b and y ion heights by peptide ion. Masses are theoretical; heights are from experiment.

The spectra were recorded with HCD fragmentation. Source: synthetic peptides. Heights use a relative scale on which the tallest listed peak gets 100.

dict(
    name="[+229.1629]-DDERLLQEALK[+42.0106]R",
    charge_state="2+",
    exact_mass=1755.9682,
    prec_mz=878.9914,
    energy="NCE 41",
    mz_values=np.array([175.12,458.31,460.22,529.35,550.30,584.86,589.27,614.82,649.38,650.34,658.39,706.88,745.37,786.45,899.53,971.54,1012.61,1228.64,1299.67,1582.86]),
    intensity_values=np.array([100.0,8.0,54.0,41.0,4.0,13.0,14.0,28.0,38.0,17.0,10.0,16.0,8.0,16.0,14.0,4.0,21.0,8.0,5.0,4.0]),
    ion=["y(1)","y(3)","b(2)","y(4)","b(7) 2+","y(9) 2+","b(3)","b(8) 2+","y(10) 2+","b(9) 2+","y(5)","b(10) 2+","b(4)","y(6)","y(7)","b(6)","y(8)","b(8)","b(9)","b(11)"]
)

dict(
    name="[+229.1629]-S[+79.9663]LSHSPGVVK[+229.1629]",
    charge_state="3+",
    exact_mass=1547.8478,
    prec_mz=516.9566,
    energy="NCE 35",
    mz_values=np.array([364.75,367.68,376.28,408.26,411.19,459.72,475.34,476.79,488.23,537.76,574.41,597.28,631.43,728.49,734.34,815.52,821.38]),
    intensity_values=np.array([73.0,40.0,100.0,9.0,33.0,4.0,99.0,3.0,18.0,5.0,24.0,3.0,63.0,90.0,5.0,8.0,4.0]),
    ion=["y(5) 2+","b(4) 2+","y(1)","y(6) 2+","b(5) 2+","b(6) 2+","y(2)","y(7) 2+","b(7) 2+","b(8) 2+","y(3)","b(3)","y(4)","y(5)","b(4)","y(6)","b(5)"]
)

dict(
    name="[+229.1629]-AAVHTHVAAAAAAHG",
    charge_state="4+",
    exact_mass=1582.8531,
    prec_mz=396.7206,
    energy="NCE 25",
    mz_values=np.array([213.61,249.13,282.83,284.14,284.65,304.69,315.85,339.53,355.17,355.21,363.21,372.24,386.89,410.57,423.74,426.21,471.31,473.28,488.75,497.25,508.80,544.31,557.28,568.28,579.83,608.37,615.35,639.32,709.42]),
    intensity_values=np.array([2.0,3.0,8.0,19.0,2.0,2.0,12.0,21.0,10.0,3.0,8.0,6.0,2.0,1.0,100.0,23.0,6.0,32.0,2.0,22.0,25.0,18.0,1.0,22.0,9.0,3.0,7.0,7.0,5.0]),
    ion=["y(5) 2+","y(6) 2+","b(6) 3+","y(3)","y(7) 2+","b(4) 2+","b(7) 3+","b(8) 3+","y(4)","b(5) 2+","b(9) 3+","b(2)","b(10) 3+","b(11) 3+","b(6) 2+","y(5)","b(3)","b(7) 2+","y(11) 2+","y(6)","b(8) 2+","b(9) 2+","y(12) 2+","y(7)","b(10) 2+","b(4)","b(11) 2+","y(8)","b(5)"]
)

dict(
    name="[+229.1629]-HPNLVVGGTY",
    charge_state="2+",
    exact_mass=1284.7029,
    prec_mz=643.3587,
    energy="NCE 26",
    mz_values=np.array([182.08,283.13,340.15,367.23,395.74,397.17,445.28,473.79,496.24,502.30,552.82,578.32,595.31,691.41,790.48,889.55,919.49,946.57,1003.59,1104.64]),
    intensity_values=np.array([11.0,18.0,4.0,24.0,83.0,4.0,31.0,22.0,17.0,28.0,19.0,7.0,2.0,26.0,100.0,77.0,3.0,24.0,26.0,4.0]),
    ion=["y(1)","y(2)","y(3)","b(1)","b(5) 2+","y(4)","b(6) 2+","b(7) 2+","y(5)","b(8) 2+","b(9) 2+","b(3)","y(6)","b(4)","b(5)","b(6)","y(9)","b(7)","b(8)","b(9)"]
)

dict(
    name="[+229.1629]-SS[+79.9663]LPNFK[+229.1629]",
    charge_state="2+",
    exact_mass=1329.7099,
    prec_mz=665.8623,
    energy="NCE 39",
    mz_values=np.array([317.20,367.72,376.28,484.20,523.34,637.39,734.44,847.52]),
    intensity_values=np.array([40.0,3.0,39.0,8.0,26.0,13.0,100.0,16.0]),
    ion=["b(1)","y(4) 2+","y(1)","b(2)","y(2)","y(3)","y(4)","y(5)"]
)

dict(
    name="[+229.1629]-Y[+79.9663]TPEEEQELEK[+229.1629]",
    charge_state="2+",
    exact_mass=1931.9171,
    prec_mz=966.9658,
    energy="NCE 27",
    mz_values=np.array([376.28,473.20,505.32,574.25,618.40,747.45,800.34,875.50,929.39,1004.55,1058.43,1133.59,1186.49,1315.53,1359.68,1460.73,1557.66]),
    intensity_values=np.array([98.0,64.0,37.0,100.0,44.0,19.0,41.0,29.0,33.0,34.0,30.0,34.0,10.0,24.0,50.0,19.0,22.0]),
    ion=["y(1)","b(1)","y(2)","b(2)","y(3)","y(4)","b(4)","y(5)","b(5)","y(6)","b(6)","y(7)","b(7)","b(8)","y(9)","y(10)","b(10)"]
)

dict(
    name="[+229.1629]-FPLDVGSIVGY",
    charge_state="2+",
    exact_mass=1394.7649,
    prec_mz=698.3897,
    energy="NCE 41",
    mz_values=np.array([182.08,239.10,377.24,474.29,587.38,702.40,801.47,858.49,945.52,1058.61]),
    intensity_values=np.array([9.0,8.0,31.0,3.0,12.0,100.0,12.0,24.0,36.0,3.0]),
    ion=["y(1)","y(2)","b(1)","b(2)","b(3)","b(4)","b(5)","b(6)","b(7)","b(8)"]
)

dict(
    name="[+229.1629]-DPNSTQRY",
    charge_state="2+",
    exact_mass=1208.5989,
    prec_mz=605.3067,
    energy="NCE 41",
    mz_values=np.array([182.08,338.18,345.20,442.25,466.24,514.77,556.29,567.29,643.32,654.32,744.37,768.36,865.42,872.43]),
    intensity_values=np.array([3.0,1.0,50.0,4.0,3.0,3.0,12.0,2.0,12.0,3.0,8.0,2.0,100.0,6.0]),
    ion=["y(1)","y(2)","b(1)","b(2)","y(3)","b(7) 2+","b(3)","y(4)","b(4)","y(5)","b(5)","y(6)","y(7)","b(6)"]
)

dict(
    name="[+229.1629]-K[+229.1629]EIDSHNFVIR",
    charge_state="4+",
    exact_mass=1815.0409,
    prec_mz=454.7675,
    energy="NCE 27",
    mz_values=np.array([175.12,288.20,294.22,324.70,358.74,387.27,390.23,393.22,415.28,428.24,436.74,472.79,477.27,510.29,516.31,534.34,584.84,641.86,648.38]),
    intensity_values=np.array([9.0,8.0,2.0,1.0,4.0,18.0,16.0,5.0,2.0,43.0,35.0,100.0,7.0,2.0,40.0,24.0,13.0,2.0,25.0]),
    ion=["y(1)","y(2)","b(1) 2+","y(5) 2+","b(2) 2+","y(3)","b(6) 3+","y(6) 2+","b(3) 2+","b(7) 3+","y(7) 2+","b(4) 2+","b(8) 3+","b(9) 3+","b(5) 2+","y(4)","b(6) 2+","b(7) 2+","y(5)"]
)

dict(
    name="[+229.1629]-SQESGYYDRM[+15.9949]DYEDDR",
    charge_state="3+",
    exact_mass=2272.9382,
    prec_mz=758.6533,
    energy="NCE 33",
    mz_values=np.array([175.12,290.15,317.20,405.17,558.22,574.30,658.31,697.28,718.36,789.34,812.31,850.83,881.42,992.91,1050.42,1159.51]),
    intensity_values=np.array([35.7,100.0,3.6,7.1,10.7,7.1,7.1,21.4,10.7,14.3,3.6,3.6,10.7,35.7,10.7,7.1]),
    ion=["y(1)","y(2)","b(1)","y(3)","y(8) 2+","b(3)","b(9) 2+","y(5)","b(5)","b(11) 2+","y(6)","y(13) 2+","b(6)","b(14) 2+","b(15) 2+","b(8)"]
)

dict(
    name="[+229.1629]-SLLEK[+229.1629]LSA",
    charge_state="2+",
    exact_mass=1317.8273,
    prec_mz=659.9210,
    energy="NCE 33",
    mz_values=np.array([317.20,430.29,515.34,543.37,571.88,615.40,647.43,672.41,776.47,889.56,1002.64]),
    intensity_values=np.array([35.0,38.0,52.0,27.0,100.0,66.0,32.0,31.0,21.0,21.0,18.0]),
    ion=["b(1)","b(2)","b(5) 2+","b(3)","b(6) 2+","b(7) 2+","y(4)","b(4)","y(5)","y(6)","y(7)"]
)

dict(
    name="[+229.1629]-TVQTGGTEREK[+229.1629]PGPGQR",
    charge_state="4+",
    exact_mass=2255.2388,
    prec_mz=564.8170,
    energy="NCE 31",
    mz_values=np.array([175.12,306.17,331.22,418.58,430.29,484.80,514.27,533.29,549.32,558.34,566.97,580.32,600.67,609.66,611.33,642.68,644.84,652.03,694.72,770.92,799.43,849.96,913.99,1003.53]),
    intensity_values=np.array([54.5,10.9,12.7,45.5,40.0,20.0,7.3,94.5,70.9,25.5,7.3,14.6,14.6,12.7,36.4,38.2,25.5,9.1,100.0,20.0,21.8,14.6,10.9,7.3]),
    ion=["y(1)","y(6) 2+","b(1)","y(9) 3+","b(2)","y(7) 2+","y(5)","y(13) 3+","y(8) 2+","b(3)","y(14) 3+","b(9) 2+","b(13) 3+","y(15) 3+","y(6)","y(16) 3+","b(10) 2+","b(15) 3+","b(16) 3+","y(12) 2+","y(13) 2+","y(14) 2+","y(15) 2+","b(8)"]
)